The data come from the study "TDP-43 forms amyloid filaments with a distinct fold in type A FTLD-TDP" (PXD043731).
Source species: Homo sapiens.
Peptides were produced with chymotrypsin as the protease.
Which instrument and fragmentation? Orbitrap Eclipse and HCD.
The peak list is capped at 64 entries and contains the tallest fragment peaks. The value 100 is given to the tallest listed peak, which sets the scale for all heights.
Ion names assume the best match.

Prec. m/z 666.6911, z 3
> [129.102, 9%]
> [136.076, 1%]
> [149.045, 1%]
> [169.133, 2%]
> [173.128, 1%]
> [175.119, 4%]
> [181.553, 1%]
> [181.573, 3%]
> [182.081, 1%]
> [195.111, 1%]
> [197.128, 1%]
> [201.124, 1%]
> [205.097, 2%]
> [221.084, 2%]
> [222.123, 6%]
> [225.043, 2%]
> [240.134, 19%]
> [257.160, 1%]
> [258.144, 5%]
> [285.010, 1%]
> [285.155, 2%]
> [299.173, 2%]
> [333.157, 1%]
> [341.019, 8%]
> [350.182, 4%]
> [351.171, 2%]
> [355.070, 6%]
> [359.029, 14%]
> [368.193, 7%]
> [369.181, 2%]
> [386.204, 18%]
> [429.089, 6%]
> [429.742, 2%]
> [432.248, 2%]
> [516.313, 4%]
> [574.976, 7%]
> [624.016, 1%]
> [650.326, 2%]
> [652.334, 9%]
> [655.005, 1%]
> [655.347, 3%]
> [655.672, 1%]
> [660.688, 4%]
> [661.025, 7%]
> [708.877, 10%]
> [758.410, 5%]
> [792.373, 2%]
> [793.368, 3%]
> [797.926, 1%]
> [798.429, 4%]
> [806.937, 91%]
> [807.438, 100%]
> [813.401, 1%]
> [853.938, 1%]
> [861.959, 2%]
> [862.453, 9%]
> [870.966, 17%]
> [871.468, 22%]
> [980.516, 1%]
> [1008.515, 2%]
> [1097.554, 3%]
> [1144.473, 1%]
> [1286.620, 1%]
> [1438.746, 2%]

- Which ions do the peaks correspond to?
  y1 175.119, y4 516.313, y7++ 429.742, y11++ 652.334, y12++ 708.877, y13++ 758.410, y14++ 806.937, y15++ 870.966, b2 258.144, b3 386.204, b14++ 798.429, y14-H2O++ 797.926, y15-H2O++ 861.959, y15-NH3++ 862.453, b2-H2O 240.134, b3-H2O 368.193, b3-NH3 369.181, precursor-H2O+++ 660.688, internal PV-CO 169.133, internal LS-CO 173.128, internal PV 197.128, internal LS 201.124, internal KQ 257.160, precursor-H2O+++ isotope 661.025, y14++ isotope 807.438, y15++ isotope 871.468

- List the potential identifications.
  EKQPVLSQTEARDLVER [99%]

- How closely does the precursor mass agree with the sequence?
  m/z (calc) = 666.6920; error = -1.3 ppm.